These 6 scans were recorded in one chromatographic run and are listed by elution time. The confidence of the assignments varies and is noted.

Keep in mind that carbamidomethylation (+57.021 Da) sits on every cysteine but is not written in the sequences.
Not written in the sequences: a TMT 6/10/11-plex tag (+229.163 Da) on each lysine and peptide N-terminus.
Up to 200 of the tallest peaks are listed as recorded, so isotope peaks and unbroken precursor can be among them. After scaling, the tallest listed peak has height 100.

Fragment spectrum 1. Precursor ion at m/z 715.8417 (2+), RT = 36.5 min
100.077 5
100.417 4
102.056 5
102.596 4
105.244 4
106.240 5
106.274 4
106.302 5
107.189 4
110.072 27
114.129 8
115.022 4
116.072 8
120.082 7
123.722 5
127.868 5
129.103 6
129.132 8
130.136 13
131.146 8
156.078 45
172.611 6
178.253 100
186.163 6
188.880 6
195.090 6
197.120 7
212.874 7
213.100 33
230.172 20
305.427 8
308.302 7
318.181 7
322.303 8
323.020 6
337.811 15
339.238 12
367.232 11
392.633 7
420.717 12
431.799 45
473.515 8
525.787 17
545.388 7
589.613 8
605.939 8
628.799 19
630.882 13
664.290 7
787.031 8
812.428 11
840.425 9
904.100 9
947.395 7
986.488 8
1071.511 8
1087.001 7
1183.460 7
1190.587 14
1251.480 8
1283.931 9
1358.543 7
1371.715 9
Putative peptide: HGSGSGQSSGFGH
Confidence in the match: 80%
Assigned peaks: y1 = 156.078, y2 = 213.100, b1 = 367.232, b7 = 840.425, b7^2 = 420.717, b10 = 1071.511, y2-H2O = 195.090, a1 = 339.238, a7 = 812.428, imm. H = 110.072, imm. F = 120.082, intact tag = 230.172, reporter ion = 129.132, reporter ion = 130.136, reporter ion = 131.146

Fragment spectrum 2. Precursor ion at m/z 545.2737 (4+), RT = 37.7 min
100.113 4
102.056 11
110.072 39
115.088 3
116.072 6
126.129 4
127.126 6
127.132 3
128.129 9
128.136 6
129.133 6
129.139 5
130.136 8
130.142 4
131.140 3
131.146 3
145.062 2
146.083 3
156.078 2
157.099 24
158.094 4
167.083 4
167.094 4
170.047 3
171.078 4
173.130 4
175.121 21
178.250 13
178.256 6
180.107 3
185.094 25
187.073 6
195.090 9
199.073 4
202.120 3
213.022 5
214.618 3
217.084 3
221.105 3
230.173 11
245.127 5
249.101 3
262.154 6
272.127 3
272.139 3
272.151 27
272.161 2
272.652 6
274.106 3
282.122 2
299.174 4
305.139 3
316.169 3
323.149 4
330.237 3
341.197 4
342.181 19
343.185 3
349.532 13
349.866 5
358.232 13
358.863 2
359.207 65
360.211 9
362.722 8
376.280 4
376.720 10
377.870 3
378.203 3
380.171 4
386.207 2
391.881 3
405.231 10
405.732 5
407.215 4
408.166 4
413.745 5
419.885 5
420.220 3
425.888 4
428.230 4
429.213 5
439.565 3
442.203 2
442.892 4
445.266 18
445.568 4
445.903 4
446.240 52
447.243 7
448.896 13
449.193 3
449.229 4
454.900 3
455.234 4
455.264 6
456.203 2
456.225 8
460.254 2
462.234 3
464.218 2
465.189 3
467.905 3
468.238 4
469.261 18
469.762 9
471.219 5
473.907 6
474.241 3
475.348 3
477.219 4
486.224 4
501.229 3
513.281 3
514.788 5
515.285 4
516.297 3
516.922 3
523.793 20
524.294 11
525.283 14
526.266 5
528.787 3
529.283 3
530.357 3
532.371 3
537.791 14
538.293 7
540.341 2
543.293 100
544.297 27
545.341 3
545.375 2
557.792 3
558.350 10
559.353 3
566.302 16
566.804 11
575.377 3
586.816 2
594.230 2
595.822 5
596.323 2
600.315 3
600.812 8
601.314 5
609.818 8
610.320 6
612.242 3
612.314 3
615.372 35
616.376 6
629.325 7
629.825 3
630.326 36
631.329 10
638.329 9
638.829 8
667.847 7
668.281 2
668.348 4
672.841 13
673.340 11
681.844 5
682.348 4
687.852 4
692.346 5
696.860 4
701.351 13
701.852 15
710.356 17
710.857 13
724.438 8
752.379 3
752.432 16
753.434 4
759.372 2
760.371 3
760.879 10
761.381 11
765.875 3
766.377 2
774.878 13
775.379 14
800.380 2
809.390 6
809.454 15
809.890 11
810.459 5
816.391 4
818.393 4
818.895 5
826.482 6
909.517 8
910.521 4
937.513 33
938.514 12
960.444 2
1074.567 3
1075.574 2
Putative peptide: QSLGHGQHGSGSGQ(deam)SPSPSR
Confidence in the match: 99%
Assigned peaks: y1 = 175.121, y2 = 262.154, y3 = 359.207, y3^2 = 180.107, y4 = 446.240, y5 = 543.293, y5^2 = 272.151, y6 = 630.326, y7 = 759.372, y8 = 816.391, y10 = 960.444, b1 = 358.232, b2 = 445.266, b3 = 558.350, b4 = 615.372, b5 = 752.432, b5^2 = 376.720, b6 = 809.454, b6^2 = 405.231, b7 = 937.513, b7^2 = 469.261, b8 = 1074.567, b8^2 = 537.791, b8^3 = 358.863, b9^2 = 566.302, b9^3 = 377.870, b10^2 = 609.818, b11^2 = 638.329, b11^3 = 425.888, b12^2 = 681.844, b12^3 = 454.900, b13^2 = 710.356, b13^3 = 473.907, b14^2 = 774.878, b14^3 = 516.922, b15^2 = 818.393, y1-NH3 = 158.094, y2-NH3 = 245.127, y3-H2O = 341.197, y3-NH3 = 342.181, y4-H2O = 428.230, y4-NH3 = 429.213, y4-H2O^2 = 214.618, y5-H2O = 525.283, y5-NH3 = 526.266, y6-H2O = 612.314, b3-H2O = 540.341, b7-H2O^2 = 460.254, b8-H2O^2 = 528.787, b9-NH3^2 = 557.792, b10-H2O^2 = 600.812, b11-H2O^2 = 629.325, b12-H2O^2 = 672.841, b13-H2O^2 = 701.351, b14-H2O^2 = 765.875, b15-H2O^2 = 809.390, a1 = 330.237, a3 = 530.357, a5 = 724.438, a7 = 909.517, int(GS) = 145.062, int(SP-CO) = 157.099, int(SP-H2O) = 167.083, int(GH-CO) = 167.094, int(SP) = 185.094, int(GQ(deam)) = 187.073, int(GH) = 195.090, int(Q(deam)S-H2O) = 199.073, int(Q(deam)S) = 217.084, int(SPS) = 272.127, int(SGQ(deam)) = 274.106, int(HGS) = 282.122, int(HGQ) = 323.149, int(GHGQ) = 380.171, imm. H = 110.072, intact tag = 230.173, reporter ion = 126.129, reporter ion = 127.126, reporter ion = 127.132, reporter ion = 128.129, reporter ion = 128.136, reporter ion = 129.133, reporter ion = 129.139, reporter ion = 130.136, reporter ion = 130.142, reporter ion = 131.140, reporter ion = 131.146, y5^2 13C = 272.652, y3-NH3 13C = 343.185, y3 13C = 360.211, b9^3 13C = 378.203, b6^2 13C = 405.732, y4 13C = 447.243, b12^3 13C = 455.234, b7^2 13C = 469.762, b13^3 13C = 474.241, b8^2 13C = 538.293, y5 13C = 544.297, b3 13C = 559.353, b9^2 13C = 566.804, b10-H2O^2 13C = 601.314, b10^2 13C = 610.320, b4 13C = 616.376, b11-H2O^2 13C = 629.825, y6 13C = 631.329, b11^2 13C = 638.829, b12-H2O^2 13C = 673.340, b12^2 13C = 682.348, b13-H2O^2 13C = 701.852, b13^2 13C = 710.857, b5 13C = 753.434, b14-H2O^2 13C = 766.377, b14^2 13C = 775.379, b15-H2O^2 13C = 809.890, b6 13C = 810.459, b15^2 13C = 818.895, a7 13C = 910.521, b7 13C = 938.514, b8 13C = 1075.574

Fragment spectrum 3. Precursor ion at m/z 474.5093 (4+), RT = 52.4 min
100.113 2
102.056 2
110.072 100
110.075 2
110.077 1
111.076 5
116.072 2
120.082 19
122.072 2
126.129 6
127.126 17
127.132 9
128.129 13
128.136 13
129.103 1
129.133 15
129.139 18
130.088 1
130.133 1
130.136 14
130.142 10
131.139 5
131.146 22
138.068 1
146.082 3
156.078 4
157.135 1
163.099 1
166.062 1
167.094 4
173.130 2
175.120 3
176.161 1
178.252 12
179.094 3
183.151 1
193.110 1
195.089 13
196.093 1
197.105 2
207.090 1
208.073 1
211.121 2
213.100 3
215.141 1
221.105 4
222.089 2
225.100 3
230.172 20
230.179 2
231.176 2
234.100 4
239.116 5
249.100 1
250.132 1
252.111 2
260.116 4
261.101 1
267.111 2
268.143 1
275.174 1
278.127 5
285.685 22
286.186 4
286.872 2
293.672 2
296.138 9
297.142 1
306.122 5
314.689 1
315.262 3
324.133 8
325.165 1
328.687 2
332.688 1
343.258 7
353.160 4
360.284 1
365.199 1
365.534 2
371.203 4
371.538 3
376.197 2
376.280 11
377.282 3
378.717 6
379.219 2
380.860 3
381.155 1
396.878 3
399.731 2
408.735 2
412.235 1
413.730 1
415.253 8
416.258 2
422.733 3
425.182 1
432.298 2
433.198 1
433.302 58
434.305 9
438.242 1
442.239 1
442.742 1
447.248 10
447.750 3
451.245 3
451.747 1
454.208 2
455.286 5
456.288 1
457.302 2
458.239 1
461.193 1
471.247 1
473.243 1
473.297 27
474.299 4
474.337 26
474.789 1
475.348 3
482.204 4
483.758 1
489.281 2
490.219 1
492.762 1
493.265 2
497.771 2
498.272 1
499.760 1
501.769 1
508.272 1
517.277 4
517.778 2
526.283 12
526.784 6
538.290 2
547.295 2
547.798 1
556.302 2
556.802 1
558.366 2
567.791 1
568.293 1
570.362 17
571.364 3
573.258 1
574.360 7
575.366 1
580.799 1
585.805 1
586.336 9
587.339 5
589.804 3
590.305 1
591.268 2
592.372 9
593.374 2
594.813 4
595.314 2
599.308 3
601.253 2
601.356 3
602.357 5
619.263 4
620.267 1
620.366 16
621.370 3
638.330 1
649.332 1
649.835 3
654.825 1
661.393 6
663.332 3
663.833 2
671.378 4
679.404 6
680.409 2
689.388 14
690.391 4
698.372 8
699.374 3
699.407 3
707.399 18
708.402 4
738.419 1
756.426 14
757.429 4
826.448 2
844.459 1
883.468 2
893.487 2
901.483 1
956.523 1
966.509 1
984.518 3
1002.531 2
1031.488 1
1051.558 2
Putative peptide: no peptide assigned

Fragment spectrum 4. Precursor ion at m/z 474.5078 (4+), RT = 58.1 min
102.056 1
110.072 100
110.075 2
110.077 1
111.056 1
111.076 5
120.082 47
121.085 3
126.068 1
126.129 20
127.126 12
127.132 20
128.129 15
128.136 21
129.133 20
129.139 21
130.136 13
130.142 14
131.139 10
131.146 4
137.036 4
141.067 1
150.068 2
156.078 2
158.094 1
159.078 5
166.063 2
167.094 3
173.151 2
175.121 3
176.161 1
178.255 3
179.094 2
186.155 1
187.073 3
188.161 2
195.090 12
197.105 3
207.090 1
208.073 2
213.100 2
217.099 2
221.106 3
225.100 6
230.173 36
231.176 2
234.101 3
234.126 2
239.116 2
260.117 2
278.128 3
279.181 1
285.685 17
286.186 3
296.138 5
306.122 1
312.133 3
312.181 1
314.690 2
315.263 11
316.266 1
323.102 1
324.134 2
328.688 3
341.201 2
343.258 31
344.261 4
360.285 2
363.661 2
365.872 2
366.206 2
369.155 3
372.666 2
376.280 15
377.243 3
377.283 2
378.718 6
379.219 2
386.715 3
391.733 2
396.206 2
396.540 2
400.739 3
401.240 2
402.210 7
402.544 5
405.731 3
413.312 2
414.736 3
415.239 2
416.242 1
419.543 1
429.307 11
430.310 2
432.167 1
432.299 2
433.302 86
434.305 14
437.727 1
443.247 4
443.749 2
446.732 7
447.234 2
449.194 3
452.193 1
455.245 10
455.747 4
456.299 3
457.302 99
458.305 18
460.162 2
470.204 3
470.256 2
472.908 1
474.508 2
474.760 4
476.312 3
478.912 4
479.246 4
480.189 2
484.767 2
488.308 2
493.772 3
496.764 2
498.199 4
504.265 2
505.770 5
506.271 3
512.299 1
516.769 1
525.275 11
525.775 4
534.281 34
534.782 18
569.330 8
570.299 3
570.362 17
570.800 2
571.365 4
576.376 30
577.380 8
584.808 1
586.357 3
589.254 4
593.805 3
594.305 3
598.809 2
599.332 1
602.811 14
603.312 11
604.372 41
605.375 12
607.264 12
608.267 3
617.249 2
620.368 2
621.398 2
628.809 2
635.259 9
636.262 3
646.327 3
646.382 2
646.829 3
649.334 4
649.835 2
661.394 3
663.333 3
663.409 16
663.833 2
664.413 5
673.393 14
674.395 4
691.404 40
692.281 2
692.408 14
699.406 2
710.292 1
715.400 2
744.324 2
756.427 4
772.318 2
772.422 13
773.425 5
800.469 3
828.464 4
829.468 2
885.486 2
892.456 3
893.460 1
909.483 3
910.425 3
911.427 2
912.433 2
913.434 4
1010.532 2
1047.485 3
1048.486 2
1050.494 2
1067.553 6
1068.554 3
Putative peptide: LNFSHGTH(ox)GEHGK
Confidence in the match: 90%
Assigned peaks: y1 = 376.280, y2 = 433.302, y3 = 570.362, y3^2 = 285.685, y4 = 699.406, y5 = 756.427, y5^2 = 378.718, y6 = 909.483, y6^2 = 455.245, y7 = 1010.532, y7^2 = 505.770, y8 = 1067.553, y8^2 = 534.281, y9^2 = 602.811, y9^3 = 402.210, y10^2 = 646.327, b1 = 343.258, b2 = 457.302, b3 = 604.372, b4 = 691.404, b5 = 828.464, b5^2 = 414.736, b6 = 885.486, b6^2 = 443.247, b7^2 = 493.772, b8^2 = 570.299, b9^2 = 598.809, b10^2 = 663.333, y4-H2O^2 = 341.201, y6-NH3 = 892.456, y6-NH3^2 = 446.732, y7-H2O^2 = 496.764, y8-H2O^2 = 525.275, y9-H2O^2 = 593.805, b3-H2O = 586.357, b4-H2O = 673.393, b5-H2O^2 = 405.731, b7-H2O^2 = 484.767, a1 = 315.263, a2 = 429.307, a3 = 576.376, a4 = 663.409, a5 = 800.469, precursor-NH3^4 = 470.256, precursor^4 = 474.508, int(GT-H2O) = 141.067, int(GT) = 159.078, int(HG-CO) = 167.094, int(GE) = 187.073, int(HG) = 195.090, int(SH-CO) = 197.105, int(SH-H2O) = 207.090, int(SH) = 225.100, int(HGT-H2O) = 278.128, int(HGT) = 296.138, int(GEH-H2O) = 306.122, int(GTH(ox)) = 312.133, int(GEH) = 324.134, int(GTH(ox)G) = 369.155, int(HGTH(ox)) = 449.194, imm. E = 102.056, imm. H = 110.072, imm. F = 120.082, intact tag = 230.173, reporter ion = 126.129, reporter ion = 127.126, reporter ion = 127.132, reporter ion = 128.129, reporter ion = 128.136, reporter ion = 129.133, reporter ion = 129.139, reporter ion = 130.136, reporter ion = 130.142, reporter ion = 131.139, reporter ion = 131.146, imm. F 13C = 121.085, intact tag 13C = 231.176, y3^2 13C = 286.186, a1 13C = 316.266, b1 13C = 344.261, y1 13C = 377.283, y5^2 13C = 379.219, y9^3 13C = 402.544, b5^2 13C = 415.239, a2 13C = 430.310, y2 13C = 434.305, b6^2 13C = 443.749, y6-NH3^2 13C = 447.234, y6^2 13C = 455.747, b2 13C = 458.305, precursor^4 13C = 474.760, y7^2 13C = 506.271, y8-H2O^2 13C = 525.775, y8^2 13C = 534.782, b8^2 13C = 570.800, y3 13C = 571.365, a3 13C = 577.380, y9-H2O^2 13C = 594.305, y9^2 13C = 603.312, b3 13C = 605.375, y10^2 13C = 646.829, b10^2 13C = 663.833, a4 13C = 664.413, b4-H2O 13C = 674.395, b4 13C = 692.408, b5 13C = 829.468, y6-NH3 13C = 893.460, y8 13C = 1068.554

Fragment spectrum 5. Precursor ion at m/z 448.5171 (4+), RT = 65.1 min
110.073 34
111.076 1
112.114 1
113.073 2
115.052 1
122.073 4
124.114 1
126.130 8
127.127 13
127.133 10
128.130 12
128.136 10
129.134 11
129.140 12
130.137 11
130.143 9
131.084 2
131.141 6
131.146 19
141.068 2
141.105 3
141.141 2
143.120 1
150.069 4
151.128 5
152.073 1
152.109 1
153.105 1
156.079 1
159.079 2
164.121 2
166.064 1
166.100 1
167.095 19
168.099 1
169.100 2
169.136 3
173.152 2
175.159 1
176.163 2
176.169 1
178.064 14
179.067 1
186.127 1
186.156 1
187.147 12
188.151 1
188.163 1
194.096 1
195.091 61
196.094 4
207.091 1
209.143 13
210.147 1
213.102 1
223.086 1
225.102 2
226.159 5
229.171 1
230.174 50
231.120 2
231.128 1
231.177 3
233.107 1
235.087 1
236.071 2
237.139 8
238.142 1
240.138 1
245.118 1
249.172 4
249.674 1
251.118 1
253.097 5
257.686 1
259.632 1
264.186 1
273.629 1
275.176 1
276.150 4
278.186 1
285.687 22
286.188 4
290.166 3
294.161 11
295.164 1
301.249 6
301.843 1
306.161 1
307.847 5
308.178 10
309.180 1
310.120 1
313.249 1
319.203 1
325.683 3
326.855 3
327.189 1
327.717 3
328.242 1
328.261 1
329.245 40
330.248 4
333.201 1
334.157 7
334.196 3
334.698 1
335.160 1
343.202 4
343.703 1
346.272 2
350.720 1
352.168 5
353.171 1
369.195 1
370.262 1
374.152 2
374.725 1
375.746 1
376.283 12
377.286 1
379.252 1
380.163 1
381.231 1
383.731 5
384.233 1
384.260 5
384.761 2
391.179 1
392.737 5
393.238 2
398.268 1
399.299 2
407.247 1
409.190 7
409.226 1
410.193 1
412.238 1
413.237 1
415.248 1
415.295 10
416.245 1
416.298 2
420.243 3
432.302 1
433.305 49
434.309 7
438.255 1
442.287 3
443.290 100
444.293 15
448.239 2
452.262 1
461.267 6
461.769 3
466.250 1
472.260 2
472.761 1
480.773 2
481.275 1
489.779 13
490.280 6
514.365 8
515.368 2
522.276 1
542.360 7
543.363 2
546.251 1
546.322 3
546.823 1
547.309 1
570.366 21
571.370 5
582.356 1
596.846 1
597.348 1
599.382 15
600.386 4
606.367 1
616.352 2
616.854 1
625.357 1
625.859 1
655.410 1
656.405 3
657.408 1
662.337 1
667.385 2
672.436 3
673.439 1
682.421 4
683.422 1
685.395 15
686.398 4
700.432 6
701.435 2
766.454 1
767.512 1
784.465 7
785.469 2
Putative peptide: VNVGTIGHVDHGK
Confidence in the match: 99%
Assigned peaks: y1 = 376.283, y2 = 433.305, y3 = 570.366, y3^2 = 285.687, y4 = 685.395, y4^2 = 343.202, y5 = 784.465, y5^2 = 392.737, y6^2 = 461.267, y6^3 = 307.847, y7^2 = 489.779, y7^3 = 326.855, y8^2 = 546.322, y9^2 = 596.846, y10^2 = 625.357, b1 = 329.245, b2 = 443.290, b3 = 542.360, b4 = 599.382, b5 = 700.432, y4-H2O = 667.385, y4-H2O^2 = 334.196, y5-H2O = 766.454, y5-H2O^2 = 383.731, y6-H2O^2 = 452.262, y7-H2O^2 = 480.773, y10-H2O^2 = 616.352, b4-NH3 = 582.356, b5-H2O = 682.421, a1 = 301.249, a2 = 415.295, a3 = 514.365, a5 = 672.436, int(GT-CO) = 131.084, int(GT-H2O) = 141.068, int(GT) = 159.079, int(GH-CO) = 167.095, int(GH) = 195.091, int(HV-CO) = 209.143, int(DH-CO) = 225.102, int(HV) = 237.139, int(DH) = 253.097, int(GHV) = 294.161, int(IGH) = 308.178, int(DHG) = 310.120, int(HVD) = 352.168, int(IGHV) = 407.247, int(GHVD) = 409.190, int(TIGH) = 409.226, imm. H = 110.073, intact tag = 230.174, reporter ion = 126.130, reporter ion = 127.127, reporter ion = 127.133, reporter ion = 128.130, reporter ion = 128.136, reporter ion = 129.134, reporter ion = 129.140, reporter ion = 130.137, reporter ion = 130.143, reporter ion = 131.141, reporter ion = 131.146, imm. H 13C = 111.076, int(GH-CO) 13C = 168.099, int(GH) 13C = 196.094, int(HV-CO) 13C = 210.147, intact tag 13C = 231.177, int(HV) 13C = 238.142, y3^2 13C = 286.188, int(GHV) 13C = 295.164, int(IGH) 13C = 309.180, y7^3 13C = 327.189, b1 13C = 330.248, y4-H2O^2 13C = 334.698, y4^2 13C = 343.703, int(HVD) 13C = 353.171, y1 13C = 377.286, y5-H2O^2 13C = 384.233, y5^2 13C = 393.238, int(GHVD) 13C = 410.193, a2 13C = 416.298, y2 13C = 434.309, b2 13C = 444.293, y6^2 13C = 461.769, y7-H2O^2 13C = 481.275, y7^2 13C = 490.280, a3 13C = 515.368, b3 13C = 543.363, y8^2 13C = 546.823, y3 13C = 571.370, y9^2 13C = 597.348, b4 13C = 600.386, y10-H2O^2 13C = 616.854, y10^2 13C = 625.859, a5 13C = 673.439, b5-H2O 13C = 683.422, y4 13C = 686.398, b5 13C = 701.435, y5 13C = 785.469

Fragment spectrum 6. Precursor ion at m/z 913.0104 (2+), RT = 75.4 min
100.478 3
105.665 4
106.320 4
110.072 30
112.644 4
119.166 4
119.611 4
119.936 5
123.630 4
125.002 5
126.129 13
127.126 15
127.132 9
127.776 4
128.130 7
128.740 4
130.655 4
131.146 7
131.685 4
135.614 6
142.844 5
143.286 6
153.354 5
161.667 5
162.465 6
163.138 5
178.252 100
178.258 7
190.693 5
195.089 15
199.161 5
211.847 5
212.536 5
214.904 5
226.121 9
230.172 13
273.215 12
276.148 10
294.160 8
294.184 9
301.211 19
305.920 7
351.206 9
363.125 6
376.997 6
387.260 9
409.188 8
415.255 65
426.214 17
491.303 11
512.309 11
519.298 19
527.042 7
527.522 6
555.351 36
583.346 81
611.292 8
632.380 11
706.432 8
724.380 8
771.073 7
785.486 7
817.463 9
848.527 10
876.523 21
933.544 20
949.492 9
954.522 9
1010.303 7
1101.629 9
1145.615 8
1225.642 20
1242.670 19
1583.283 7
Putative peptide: ANPAPPVGPALGQHGVN
Confidence in the match: 99%
Assigned peaks: y4 = 426.214, y6 = 611.292, y7 = 724.380, y10 = 949.492, y12 = 1145.615, y13 = 1242.670, b1 = 301.211, b2 = 415.255, b3 = 512.309, b4 = 583.346, b7 = 876.523, b8 = 933.544, b10 = 1101.629, y4-NH3 = 409.188, y13-NH3 = 1225.642, a1 = 273.215, a2 = 387.260, a4 = 555.351, a7 = 848.527, int(HG) = 195.089, int(GPA) = 226.121, int(HGV) = 294.160, int(PPV) = 294.184, int(PPVG) = 351.206, int(PAPPVG) = 519.298, imm. H = 110.072, intact tag = 230.172, reporter ion = 126.129, reporter ion = 127.126, reporter ion = 127.132, reporter ion = 128.130, reporter ion = 131.146

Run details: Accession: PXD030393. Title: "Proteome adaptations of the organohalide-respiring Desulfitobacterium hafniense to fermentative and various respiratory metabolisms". Species of origin: Desulfitobacterium hafniense DCB-2. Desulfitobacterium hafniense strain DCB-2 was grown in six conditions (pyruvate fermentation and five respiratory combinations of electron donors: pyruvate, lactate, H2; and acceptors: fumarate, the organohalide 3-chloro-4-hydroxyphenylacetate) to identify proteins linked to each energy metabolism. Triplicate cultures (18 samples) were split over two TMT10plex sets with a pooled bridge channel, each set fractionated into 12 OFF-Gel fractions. Sample conditions: strain: DCB-2; material: cells; extract: OFF-Gel peptide fraction; fraction: 10. Proteins were digested with trypsin. Acquisition: HCD on Orbitrap Fusion Lumos.